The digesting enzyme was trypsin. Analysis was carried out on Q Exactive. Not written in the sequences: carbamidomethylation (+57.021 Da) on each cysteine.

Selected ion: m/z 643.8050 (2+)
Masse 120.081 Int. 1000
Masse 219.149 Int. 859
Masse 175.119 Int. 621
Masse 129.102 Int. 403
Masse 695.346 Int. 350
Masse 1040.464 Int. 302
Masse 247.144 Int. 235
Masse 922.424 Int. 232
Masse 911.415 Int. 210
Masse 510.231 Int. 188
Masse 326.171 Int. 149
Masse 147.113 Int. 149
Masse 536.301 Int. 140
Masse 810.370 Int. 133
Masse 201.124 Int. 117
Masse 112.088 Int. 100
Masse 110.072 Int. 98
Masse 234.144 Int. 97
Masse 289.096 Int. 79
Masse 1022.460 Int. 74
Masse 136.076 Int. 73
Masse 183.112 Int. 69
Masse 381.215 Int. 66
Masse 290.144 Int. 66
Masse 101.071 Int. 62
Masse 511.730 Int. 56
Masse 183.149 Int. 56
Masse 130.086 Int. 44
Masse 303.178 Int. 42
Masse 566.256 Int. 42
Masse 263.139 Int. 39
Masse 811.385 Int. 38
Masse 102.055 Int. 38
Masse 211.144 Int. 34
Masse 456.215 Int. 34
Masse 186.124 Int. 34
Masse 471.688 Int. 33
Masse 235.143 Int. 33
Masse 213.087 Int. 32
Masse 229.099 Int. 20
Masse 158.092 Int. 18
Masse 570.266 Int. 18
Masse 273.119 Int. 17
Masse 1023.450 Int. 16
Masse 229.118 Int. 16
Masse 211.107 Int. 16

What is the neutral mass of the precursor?
Multiplying (m/z − 1.00728) by 2 gives a neutral mass of 1285.595 Da.

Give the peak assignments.
- 175.119: y1
- 290.144: y2
- 510.231: y4
- 695.346: y6
- 810.370: y7
- 911.415: y8
- 456.215: y8²⁺
- 1040.464: y9
- 570.266: y10²⁺
- 247.144: b2
- 158.092: y1-NH3
- 273.119: y2-NH3
- 1022.460: y9-H2O
- 1023.450: y9-NH3
- 511.730: y9-H2O²⁺
- 219.149: a2
- 186.124: int. GK
- 201.124: int. VE-CO
- 211.107: int. VE-H2O
- 229.118: int. VE
- 102.055: Imm-E
- 112.088: Imm-R-NH3
- 120.081: Imm-F
- 136.076: Imm-Y

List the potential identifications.
FVETDGKGYDR
Confidence: almost certain
Runners-up: none

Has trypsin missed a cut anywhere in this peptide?
Missed after K7; count 1.